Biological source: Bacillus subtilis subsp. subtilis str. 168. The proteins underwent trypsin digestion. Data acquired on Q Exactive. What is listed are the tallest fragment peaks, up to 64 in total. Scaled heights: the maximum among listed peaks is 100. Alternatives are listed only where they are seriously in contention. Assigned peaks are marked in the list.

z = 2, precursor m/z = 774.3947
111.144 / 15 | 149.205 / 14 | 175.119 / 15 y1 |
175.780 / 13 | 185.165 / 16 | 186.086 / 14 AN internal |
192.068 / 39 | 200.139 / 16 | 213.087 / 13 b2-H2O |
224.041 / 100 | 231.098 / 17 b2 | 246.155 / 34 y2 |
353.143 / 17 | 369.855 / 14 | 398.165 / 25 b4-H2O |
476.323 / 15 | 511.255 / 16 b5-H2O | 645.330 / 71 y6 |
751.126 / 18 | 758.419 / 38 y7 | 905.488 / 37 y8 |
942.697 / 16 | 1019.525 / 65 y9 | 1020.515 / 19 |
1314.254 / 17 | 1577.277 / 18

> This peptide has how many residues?
14 amino acid residues.

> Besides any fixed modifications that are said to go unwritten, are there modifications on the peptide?
No.

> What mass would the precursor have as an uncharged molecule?
(m/z − 1.00728) × 2 = 1546.775 Da.

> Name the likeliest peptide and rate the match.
{"ETANINFIGNVEAR": "secure, 99%"}

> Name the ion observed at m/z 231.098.
m/z 231.098, ion b2, the first 2 residues (ET), charge 1+.

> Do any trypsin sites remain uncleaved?
It has none.